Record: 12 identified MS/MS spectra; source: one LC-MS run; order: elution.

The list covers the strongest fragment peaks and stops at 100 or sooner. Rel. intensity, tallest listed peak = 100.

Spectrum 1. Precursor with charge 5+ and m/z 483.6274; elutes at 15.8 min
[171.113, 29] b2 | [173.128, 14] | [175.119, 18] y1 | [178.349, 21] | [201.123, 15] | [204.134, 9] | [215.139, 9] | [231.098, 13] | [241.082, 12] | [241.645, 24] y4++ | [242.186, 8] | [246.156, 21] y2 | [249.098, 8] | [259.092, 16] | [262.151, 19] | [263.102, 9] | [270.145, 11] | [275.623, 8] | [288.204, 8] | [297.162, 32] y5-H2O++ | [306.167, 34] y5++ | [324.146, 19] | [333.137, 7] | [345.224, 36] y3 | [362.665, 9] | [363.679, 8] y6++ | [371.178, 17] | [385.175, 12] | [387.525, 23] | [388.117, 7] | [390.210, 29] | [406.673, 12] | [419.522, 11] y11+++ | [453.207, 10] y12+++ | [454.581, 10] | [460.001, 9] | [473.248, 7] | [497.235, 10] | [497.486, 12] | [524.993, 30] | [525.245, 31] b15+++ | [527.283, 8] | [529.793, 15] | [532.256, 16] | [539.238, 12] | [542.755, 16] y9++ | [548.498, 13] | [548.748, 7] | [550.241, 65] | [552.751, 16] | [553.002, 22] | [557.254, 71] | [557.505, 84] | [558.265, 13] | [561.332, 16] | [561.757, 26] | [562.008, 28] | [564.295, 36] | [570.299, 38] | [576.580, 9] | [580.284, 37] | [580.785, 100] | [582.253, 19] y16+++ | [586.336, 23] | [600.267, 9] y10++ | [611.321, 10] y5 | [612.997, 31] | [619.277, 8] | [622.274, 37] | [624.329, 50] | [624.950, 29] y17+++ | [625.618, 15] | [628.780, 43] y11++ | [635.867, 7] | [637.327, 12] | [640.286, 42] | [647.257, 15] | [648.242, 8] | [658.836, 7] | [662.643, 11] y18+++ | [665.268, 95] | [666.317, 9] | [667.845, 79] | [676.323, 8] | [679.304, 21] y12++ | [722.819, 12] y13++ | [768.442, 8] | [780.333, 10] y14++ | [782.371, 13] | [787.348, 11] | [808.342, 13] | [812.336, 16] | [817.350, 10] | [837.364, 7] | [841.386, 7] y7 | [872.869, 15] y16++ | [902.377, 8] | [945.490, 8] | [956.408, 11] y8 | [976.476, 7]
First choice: GLEELKANDSTGDKDDDEHVAR
Assignment confidence: 0.99
Bonds covered: 18 of 21 | Observed mass: 2413.101 Da

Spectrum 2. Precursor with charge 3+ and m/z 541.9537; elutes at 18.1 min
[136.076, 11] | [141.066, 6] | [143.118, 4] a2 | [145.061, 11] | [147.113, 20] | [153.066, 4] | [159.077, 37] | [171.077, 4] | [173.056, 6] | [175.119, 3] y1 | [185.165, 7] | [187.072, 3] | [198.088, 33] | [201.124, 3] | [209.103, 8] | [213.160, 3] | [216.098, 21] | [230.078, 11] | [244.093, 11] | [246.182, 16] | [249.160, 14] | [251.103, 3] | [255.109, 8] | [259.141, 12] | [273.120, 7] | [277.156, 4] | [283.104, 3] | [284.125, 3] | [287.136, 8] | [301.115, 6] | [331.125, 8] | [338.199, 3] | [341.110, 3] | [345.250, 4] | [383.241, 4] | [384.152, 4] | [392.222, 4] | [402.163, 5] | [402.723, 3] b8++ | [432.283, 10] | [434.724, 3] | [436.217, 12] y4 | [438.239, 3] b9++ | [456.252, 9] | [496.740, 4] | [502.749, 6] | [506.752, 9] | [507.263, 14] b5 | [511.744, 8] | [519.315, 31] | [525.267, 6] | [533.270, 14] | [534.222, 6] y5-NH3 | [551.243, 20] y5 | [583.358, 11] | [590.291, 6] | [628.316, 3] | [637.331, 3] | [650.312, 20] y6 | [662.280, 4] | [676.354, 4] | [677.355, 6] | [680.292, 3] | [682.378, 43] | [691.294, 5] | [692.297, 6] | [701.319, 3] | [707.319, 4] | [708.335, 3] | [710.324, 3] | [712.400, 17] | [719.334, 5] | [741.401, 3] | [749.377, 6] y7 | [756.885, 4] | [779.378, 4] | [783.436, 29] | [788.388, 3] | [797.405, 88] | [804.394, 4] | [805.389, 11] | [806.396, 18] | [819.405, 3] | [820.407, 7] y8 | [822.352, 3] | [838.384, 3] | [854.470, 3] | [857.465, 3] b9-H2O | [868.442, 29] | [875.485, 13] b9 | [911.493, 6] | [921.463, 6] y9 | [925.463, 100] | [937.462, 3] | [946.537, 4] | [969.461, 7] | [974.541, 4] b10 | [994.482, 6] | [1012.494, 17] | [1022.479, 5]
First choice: AVAHQPVTAVVDSSSR
Assignment confidence: 0.90
Bonds covered: 8 of 15 | Observed mass: 1622.839 Da
Probable second peptide in the scan: ASGADYSSVVK [z=2] - 147.11: y1, 159.08: b2, 216.10: b3, 246.18: y2, 287.14: b4, 345.25: y3, 402.16: b5, 432.28: y4, 519.32: y5, 682.38: y6, 797.41: y7, 868.44: y8, 925.46: y9, 1012.49: y10

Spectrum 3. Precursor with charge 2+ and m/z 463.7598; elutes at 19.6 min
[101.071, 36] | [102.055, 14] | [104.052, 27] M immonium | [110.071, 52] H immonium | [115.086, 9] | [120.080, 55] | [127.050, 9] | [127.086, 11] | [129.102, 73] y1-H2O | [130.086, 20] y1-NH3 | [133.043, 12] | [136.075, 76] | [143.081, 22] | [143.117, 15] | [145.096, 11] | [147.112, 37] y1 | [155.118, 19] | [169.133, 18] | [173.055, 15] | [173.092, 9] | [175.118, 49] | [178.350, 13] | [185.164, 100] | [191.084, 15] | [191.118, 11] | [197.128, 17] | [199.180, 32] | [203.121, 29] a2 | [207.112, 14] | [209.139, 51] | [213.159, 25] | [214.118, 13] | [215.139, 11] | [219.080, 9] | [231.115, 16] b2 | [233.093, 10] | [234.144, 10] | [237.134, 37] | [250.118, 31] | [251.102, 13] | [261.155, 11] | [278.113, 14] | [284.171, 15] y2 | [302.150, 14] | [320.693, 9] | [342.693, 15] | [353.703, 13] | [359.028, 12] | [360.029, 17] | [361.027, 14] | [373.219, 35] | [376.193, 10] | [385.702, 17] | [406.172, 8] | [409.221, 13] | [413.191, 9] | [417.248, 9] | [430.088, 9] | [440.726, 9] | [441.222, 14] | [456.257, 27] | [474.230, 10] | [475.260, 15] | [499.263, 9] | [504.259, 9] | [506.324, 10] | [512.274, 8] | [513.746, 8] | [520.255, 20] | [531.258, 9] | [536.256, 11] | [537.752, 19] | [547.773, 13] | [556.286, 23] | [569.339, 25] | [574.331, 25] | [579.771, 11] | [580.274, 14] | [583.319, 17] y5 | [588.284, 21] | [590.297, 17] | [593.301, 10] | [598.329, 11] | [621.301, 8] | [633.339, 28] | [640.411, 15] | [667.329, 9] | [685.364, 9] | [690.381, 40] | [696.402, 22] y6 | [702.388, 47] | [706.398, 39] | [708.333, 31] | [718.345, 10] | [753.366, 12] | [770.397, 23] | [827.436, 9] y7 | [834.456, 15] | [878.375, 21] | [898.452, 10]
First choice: VMIALDHK
Assignment confidence: 0.90
Bonds covered: 5 of 7 | Observed mass: 925.505 Da
Probable second peptide in the scan: LVNYQHLM(ox)PTR [z=3] - 175.12: y1, 213.16: b2, 373.22: y3, 520.26: y4, 633.34: y5, 770.40: y6, 898.45: y7

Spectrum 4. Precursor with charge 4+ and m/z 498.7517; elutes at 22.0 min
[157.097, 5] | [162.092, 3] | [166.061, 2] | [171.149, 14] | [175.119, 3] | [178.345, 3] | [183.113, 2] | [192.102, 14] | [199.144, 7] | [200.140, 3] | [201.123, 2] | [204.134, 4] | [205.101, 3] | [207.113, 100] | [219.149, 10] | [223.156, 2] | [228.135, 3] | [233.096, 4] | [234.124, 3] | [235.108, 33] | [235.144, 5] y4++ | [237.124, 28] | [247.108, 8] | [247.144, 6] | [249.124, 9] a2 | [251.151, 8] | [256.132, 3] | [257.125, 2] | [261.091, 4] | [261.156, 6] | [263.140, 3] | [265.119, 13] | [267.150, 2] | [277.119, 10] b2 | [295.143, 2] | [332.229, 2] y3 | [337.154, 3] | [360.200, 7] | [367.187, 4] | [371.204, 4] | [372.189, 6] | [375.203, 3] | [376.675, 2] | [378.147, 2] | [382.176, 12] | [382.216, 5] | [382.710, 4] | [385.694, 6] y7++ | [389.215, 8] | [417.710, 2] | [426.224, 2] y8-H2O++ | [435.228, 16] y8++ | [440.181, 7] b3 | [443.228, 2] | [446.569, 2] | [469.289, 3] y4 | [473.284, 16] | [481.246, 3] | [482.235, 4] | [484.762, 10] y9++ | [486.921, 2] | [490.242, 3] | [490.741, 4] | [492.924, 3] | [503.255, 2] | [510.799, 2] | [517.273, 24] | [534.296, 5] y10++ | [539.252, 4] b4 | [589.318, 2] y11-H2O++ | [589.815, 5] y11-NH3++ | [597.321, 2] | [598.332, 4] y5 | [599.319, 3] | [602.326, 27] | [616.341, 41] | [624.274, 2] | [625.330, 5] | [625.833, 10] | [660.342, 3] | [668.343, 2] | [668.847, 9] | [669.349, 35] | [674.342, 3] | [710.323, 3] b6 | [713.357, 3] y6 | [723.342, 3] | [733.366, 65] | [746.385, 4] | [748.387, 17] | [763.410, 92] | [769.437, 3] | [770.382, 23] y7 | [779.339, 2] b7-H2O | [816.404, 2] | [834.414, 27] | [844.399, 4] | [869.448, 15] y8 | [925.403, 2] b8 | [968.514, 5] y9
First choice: FEYVNGSQVVVGDEHGKK
Assignment confidence: 0.99
Bonds covered: 12 of 17 | Observed mass: 1990.978 Da
Probable second peptide in the scan: SFFVQQNK [z=2] - 235.11: b2, 261.16: y2, 382.18: b3, 389.22: y3, 481.25: b4, 517.27: y4, 616.34: y5, 763.41: y6

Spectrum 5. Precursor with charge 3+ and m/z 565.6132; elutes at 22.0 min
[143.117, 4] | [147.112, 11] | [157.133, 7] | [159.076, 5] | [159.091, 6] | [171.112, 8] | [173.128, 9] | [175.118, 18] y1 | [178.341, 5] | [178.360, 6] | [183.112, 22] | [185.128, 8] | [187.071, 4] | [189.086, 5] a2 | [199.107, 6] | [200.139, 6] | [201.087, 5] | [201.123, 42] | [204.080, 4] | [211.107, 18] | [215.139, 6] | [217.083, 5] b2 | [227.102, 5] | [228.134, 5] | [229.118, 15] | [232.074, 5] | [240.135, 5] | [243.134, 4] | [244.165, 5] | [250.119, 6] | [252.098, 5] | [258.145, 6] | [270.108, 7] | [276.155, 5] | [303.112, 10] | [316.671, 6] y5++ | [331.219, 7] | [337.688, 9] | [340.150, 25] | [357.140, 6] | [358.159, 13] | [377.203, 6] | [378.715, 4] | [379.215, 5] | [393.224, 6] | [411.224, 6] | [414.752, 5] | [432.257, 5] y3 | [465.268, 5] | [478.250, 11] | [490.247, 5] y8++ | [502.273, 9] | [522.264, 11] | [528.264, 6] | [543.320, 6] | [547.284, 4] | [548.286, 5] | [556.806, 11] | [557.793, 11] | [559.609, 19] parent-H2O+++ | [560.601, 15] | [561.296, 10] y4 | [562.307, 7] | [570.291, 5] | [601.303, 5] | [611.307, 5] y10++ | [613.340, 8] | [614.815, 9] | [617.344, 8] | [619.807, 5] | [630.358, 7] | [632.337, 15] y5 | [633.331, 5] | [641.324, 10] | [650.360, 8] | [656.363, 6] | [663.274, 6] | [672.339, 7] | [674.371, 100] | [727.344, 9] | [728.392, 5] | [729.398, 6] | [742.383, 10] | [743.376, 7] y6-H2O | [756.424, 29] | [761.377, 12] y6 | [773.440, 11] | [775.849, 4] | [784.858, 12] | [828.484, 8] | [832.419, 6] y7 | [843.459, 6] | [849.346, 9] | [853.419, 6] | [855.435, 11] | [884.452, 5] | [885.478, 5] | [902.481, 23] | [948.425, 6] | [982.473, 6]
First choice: ESEKELFAEAEKER
Assignment confidence: 0.90
Bonds covered: 9 of 13 | Observed mass: 1693.818 Da
Probable second peptide in the scan: EVEVPVTTEK [z=2] - 147.11: y1, 229.12: b2, 276.16: y2, 358.16: b3, 377.20: y3, 478.25: y4, 674.37: y6, 773.44: y7, 902.48: y8

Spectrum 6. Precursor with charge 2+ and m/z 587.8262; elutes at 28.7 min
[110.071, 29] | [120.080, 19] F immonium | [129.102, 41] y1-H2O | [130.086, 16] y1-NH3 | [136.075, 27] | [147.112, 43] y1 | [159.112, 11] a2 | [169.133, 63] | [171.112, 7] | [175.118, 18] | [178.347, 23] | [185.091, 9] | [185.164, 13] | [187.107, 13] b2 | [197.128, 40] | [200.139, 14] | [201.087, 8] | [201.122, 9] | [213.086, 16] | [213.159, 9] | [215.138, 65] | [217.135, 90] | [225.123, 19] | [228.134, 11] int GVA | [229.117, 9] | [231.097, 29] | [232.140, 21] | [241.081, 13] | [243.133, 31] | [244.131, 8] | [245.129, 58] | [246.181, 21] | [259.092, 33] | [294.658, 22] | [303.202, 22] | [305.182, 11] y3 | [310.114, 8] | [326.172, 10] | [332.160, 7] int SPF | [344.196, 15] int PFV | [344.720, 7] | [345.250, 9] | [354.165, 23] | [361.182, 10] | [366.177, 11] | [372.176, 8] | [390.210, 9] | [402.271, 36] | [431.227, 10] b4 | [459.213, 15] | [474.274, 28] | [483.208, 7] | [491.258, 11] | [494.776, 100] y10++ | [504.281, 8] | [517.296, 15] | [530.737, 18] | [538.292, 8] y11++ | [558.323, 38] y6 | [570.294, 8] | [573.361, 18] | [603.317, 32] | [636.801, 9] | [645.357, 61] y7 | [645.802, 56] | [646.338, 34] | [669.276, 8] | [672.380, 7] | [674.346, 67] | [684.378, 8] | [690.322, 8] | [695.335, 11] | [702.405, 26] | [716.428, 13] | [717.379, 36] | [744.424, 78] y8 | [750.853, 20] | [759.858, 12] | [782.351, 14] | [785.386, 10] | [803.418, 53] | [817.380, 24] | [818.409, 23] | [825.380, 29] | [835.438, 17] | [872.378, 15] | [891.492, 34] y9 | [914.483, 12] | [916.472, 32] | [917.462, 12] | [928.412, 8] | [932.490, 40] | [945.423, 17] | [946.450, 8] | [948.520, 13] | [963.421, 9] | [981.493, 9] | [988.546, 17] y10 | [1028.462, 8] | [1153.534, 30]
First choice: VSPFVSPGVASK
Assignment confidence: 0.98
Bonds covered: 8 of 11 | Observed mass: 1173.638 Da
Probable second peptide in the scan: LMEVHGDYTAEDVGVK [z=3] - 246.18: y2, 303.20: y3, 402.27: y4, 517.30: y5, 646.34: y6, 717.38: y7, 782.35: b7, 981.49: y9, 1153.53: y11

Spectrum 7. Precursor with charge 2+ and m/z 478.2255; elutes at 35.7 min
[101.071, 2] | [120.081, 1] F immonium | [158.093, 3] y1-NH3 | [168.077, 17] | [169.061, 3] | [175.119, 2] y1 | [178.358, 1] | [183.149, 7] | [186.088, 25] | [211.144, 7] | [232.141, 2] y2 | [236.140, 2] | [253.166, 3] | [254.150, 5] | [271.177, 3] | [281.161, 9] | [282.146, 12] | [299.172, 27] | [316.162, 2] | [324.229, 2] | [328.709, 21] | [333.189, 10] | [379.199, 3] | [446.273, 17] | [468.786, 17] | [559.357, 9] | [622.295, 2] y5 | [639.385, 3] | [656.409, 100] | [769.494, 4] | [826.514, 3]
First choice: FWENFGR
Assignment confidence: 0.90
Bonds covered: 3 of 6 | Observed mass: 954.436 Da
Probable second peptide in the scan: QGIPLITGR [z=2] - 186.09: b2, 299.17: b3, 333.19: y3, 446.27: y4, 559.36: y5, 656.41: y6, 769.49: y7, 826.51: y8

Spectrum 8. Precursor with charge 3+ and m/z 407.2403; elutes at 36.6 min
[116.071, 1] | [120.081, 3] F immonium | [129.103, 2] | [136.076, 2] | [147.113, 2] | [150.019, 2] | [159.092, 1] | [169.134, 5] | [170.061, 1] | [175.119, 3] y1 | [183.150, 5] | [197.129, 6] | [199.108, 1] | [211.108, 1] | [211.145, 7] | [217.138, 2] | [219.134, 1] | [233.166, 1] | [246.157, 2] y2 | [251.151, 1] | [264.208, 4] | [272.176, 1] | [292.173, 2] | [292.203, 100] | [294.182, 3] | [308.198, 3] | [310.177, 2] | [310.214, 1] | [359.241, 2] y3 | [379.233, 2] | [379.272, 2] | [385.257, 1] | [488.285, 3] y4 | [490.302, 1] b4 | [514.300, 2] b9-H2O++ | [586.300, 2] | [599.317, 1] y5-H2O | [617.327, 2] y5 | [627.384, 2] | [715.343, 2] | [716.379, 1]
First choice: TKLFLEEIAR
Assignment confidence: 0.90
Bonds covered: 6 of 9 | Observed mass: 1218.699 Da

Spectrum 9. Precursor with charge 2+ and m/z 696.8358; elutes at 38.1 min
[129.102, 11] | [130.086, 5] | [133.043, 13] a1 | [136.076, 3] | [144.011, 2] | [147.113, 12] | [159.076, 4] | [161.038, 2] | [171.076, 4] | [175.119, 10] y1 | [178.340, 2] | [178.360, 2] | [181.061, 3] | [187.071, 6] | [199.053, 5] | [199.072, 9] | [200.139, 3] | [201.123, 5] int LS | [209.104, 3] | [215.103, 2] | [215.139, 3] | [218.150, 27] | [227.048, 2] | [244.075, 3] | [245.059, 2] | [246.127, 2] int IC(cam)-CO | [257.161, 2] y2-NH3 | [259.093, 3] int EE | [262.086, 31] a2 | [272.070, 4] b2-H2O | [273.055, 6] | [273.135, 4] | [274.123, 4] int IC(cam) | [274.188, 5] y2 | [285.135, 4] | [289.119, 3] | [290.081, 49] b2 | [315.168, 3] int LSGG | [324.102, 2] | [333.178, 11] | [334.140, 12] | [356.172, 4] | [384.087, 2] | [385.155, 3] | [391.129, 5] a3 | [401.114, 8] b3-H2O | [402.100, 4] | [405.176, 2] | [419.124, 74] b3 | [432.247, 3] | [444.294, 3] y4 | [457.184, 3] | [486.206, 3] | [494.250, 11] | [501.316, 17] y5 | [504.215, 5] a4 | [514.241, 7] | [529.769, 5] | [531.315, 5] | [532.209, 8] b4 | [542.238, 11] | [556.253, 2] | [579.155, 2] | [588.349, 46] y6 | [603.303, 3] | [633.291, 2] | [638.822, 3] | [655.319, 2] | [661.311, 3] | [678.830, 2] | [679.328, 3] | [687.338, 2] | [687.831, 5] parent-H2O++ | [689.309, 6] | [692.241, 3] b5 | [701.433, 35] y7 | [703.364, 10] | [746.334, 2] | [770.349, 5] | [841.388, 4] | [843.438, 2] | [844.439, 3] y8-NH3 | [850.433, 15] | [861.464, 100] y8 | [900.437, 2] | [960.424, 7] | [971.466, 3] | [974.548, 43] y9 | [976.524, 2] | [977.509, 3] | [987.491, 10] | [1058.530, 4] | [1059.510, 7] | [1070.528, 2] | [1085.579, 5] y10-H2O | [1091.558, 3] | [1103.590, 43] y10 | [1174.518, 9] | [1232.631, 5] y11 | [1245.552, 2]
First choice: C(cam)EEIC(cam)LSGGLVR
Assignment confidence: 0.99
Bonds covered: 10 of 11 | Observed mass: 1391.657 Da
Probable second peptide in the scan: DAFAHFGDVVDAK [z=2] - 147.11: y1, 187.07: b2, 218.15: y2, 333.18: y3, 334.14: b3, 405.18: b4, 432.25: y4, 531.32: y5, 542.24: b5, 689.31: b6, 703.36: y7, 850.43: y8, 960.42: b9, 987.49: y9, 1058.53: y10, 1174.52: b11, 1245.55: b12

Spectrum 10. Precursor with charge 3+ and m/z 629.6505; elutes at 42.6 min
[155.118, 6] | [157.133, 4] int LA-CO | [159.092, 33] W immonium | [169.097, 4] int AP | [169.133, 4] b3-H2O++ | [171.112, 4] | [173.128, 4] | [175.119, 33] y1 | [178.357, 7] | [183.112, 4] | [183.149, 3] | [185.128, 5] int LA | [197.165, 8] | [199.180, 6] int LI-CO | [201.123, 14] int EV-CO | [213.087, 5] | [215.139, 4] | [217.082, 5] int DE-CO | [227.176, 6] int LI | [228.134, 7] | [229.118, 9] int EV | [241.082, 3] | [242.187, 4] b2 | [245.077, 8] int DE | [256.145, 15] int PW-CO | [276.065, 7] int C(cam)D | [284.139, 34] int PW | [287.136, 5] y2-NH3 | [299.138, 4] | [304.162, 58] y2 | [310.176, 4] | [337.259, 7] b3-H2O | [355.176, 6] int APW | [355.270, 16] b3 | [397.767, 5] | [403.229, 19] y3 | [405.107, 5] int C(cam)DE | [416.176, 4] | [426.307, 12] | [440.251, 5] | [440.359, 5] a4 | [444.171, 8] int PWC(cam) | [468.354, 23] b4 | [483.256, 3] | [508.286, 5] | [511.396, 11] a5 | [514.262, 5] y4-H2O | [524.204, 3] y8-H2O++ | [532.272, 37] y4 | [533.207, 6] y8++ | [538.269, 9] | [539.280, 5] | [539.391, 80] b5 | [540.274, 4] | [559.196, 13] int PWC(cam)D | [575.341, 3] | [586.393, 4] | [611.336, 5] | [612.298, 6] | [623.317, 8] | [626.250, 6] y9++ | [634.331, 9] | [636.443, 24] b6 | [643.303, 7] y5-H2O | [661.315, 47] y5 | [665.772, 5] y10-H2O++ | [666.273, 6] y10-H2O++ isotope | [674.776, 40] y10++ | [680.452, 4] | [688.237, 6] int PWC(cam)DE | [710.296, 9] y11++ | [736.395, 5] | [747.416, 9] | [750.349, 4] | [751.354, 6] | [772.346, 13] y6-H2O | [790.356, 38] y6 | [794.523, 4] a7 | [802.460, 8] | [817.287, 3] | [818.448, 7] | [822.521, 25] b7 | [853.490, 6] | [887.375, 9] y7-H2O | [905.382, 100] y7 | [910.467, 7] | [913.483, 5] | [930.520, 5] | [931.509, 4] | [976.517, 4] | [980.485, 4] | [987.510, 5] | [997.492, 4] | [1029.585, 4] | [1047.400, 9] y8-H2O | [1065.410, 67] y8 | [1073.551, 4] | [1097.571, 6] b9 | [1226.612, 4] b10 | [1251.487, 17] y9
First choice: KLILAPWC(cam)DEEEVER
Assignment confidence: 0.99
Bonds covered: 13 of 14 | Observed mass: 1885.930 Da

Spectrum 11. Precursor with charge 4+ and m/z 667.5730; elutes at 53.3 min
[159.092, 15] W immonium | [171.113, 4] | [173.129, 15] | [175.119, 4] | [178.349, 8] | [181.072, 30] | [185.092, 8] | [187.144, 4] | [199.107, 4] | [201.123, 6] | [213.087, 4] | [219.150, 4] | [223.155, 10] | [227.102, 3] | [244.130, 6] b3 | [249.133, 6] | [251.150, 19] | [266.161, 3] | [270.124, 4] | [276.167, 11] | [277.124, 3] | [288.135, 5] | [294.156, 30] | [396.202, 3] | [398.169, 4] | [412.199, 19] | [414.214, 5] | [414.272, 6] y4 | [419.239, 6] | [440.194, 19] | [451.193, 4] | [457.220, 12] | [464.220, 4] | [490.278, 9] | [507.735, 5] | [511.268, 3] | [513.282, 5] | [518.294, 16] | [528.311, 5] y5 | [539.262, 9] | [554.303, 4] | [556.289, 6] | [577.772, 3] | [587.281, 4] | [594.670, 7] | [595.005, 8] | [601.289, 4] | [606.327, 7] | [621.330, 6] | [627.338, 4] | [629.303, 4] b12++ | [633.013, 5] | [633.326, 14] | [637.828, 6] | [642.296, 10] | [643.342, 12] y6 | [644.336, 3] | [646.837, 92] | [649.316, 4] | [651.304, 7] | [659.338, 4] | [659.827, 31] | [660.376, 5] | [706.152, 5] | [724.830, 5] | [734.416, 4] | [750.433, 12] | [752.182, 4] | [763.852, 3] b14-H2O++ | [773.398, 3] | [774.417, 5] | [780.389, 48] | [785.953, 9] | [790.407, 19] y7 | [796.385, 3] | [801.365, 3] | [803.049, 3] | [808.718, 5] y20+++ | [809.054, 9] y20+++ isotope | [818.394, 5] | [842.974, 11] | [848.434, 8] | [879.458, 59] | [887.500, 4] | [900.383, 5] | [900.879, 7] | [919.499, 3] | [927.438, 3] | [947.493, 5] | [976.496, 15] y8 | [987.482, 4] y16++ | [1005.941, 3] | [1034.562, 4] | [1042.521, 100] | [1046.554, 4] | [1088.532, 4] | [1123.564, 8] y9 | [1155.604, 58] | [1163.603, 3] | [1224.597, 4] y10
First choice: SGVPESHPLEHSWTFWFDNPAVK
Assignment confidence: 0.90
Bonds covered: 10 of 22 | Observed mass: 2666.263 Da

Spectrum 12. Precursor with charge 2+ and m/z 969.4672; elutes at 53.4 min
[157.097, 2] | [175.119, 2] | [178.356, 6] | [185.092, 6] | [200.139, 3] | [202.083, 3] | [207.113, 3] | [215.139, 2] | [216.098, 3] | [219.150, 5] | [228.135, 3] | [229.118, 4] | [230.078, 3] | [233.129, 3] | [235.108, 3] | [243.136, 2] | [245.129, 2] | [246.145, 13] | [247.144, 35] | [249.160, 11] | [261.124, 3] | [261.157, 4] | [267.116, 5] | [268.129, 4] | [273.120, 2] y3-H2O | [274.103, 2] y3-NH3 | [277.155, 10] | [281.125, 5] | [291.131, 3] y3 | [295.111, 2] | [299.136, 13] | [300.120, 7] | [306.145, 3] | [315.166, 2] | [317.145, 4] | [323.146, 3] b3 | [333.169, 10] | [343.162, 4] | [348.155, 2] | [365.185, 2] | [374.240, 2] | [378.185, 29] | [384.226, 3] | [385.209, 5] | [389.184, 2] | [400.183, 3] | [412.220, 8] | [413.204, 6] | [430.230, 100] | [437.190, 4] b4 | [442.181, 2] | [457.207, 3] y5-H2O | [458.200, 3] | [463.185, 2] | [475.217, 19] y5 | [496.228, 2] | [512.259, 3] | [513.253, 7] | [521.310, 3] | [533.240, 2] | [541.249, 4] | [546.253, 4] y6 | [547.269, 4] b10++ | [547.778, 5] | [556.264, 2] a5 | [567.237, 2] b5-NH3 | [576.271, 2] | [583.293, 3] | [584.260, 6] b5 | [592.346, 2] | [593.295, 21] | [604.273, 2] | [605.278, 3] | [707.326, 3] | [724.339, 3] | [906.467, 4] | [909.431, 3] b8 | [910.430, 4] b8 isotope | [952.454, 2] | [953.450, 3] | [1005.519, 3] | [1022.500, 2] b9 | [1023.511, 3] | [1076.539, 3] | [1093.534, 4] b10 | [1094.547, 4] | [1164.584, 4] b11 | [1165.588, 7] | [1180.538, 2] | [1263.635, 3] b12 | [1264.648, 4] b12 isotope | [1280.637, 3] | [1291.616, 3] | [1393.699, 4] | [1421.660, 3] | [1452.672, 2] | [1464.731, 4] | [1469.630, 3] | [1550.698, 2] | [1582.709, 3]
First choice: NAHNFPLDLAAVEAPSTNG
Assignment confidence: 0.90
Bonds covered: 11 of 18 | From protein: Photosystem II protein D1 (psbA, P83755) | Observed mass: 1936.920 Da

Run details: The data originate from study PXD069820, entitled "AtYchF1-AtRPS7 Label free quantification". The sample material stems from Arabidopsis thaliana. Recorded for this sample: material: whole seedlings; time: 11 days old. The proteins had been digested by trypsin. MS instrument: Orbitrap Fusion Lumos | fragmentation: HCD.